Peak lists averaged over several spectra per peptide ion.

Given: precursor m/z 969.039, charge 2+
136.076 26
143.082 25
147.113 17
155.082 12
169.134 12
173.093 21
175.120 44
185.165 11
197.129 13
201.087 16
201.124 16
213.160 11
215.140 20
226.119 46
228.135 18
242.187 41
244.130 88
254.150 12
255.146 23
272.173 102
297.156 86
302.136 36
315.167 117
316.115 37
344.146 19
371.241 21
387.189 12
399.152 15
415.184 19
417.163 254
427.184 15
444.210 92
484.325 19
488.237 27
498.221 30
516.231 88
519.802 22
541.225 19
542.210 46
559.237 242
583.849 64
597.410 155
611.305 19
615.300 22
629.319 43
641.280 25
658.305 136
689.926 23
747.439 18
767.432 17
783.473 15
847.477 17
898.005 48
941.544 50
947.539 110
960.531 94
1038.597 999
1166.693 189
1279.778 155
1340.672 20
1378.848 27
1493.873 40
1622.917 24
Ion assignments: 175.12 is y1 | 272.17 is y2 | 371.24 is y3 | 484.33 is y4 | 597.41 is y5 | 783.47 is y7 | 941.54 is y9 | 1038.60 is y10 | 519.80 is y10++ | 1166.69 is y11 | 583.85 is y11++ | 1279.78 is y12 | 1378.85 is y13 | 689.93 is y13++ | 1493.87 is y14 | 747.44 is y14++ | 1622.92 is y15 | 847.48 is y16++ | 898.01 is y17++ | 143.08 is b1 | 244.13 is b2 | 315.17 is b3 | 444.21 is b4 | 559.24 is b5 | 658.31 is b6 | 1340.67 is b13 | 255.15 is y2-NH3 | 226.12 is b2-H2O | 297.16 is b3-H2O | 541.23 is b5-H2O | 960.53 is precursor-NH3++ | 155.08 is int(PG) | 169.13 is int(VP-CO) | 173.09 is int(TA) | 185.17 is int(VL-CO) | 197.13 is int(VP) | 201.09 is int(AE) | 213.16 is int(VL) | 242.19 is int(LK) | 302.14 is int(TAE) | 316.12 is int(AED) | 344.15 is int(EDV) | 415.18 is int(AEDV) | 417.16 is int(TAED)
Putative peptide: [Carbamyl]-VTAEDVLKPGTADILVPR 99%
Formula: C85H145N23O28
Calculated mass: 1936.0629 Da
Matched intensity: 86%
Bond coverage: 15 of 17
Source protein: DNA-directed RNA polymerase subunit beta' (rpoC, P0A8T7)
Stretches of unproven order: G10-T11, A12-D13

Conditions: organism=Escherichia coli. Which fragmentation method? HCD.